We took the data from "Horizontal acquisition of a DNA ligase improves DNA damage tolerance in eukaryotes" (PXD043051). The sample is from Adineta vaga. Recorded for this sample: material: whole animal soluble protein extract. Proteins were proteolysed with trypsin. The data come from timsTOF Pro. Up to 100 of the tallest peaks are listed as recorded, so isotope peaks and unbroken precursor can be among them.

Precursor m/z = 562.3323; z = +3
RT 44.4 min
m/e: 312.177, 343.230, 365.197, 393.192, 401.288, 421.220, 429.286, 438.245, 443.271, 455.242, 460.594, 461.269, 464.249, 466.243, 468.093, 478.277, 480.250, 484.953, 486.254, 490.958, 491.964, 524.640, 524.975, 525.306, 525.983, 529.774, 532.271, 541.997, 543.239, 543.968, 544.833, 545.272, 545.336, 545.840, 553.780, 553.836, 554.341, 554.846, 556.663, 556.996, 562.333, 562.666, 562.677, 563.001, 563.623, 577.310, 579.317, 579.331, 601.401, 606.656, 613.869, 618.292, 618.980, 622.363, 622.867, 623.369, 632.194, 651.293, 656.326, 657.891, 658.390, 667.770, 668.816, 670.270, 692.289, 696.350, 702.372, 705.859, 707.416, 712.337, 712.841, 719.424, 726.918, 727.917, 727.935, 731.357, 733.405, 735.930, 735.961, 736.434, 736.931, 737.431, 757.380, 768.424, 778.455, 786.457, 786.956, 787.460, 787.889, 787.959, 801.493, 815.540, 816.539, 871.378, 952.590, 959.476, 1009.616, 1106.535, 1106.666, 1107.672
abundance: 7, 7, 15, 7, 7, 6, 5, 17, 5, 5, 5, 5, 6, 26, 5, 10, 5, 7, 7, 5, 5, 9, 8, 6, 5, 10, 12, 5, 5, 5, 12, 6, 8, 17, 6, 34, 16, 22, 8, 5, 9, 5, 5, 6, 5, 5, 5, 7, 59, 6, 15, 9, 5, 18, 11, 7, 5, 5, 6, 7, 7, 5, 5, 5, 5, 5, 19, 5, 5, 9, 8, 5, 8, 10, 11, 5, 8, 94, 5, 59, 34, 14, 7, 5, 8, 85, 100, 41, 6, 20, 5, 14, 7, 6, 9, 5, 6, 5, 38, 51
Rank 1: not identified
Precursor neutral mass: 1683.975 Da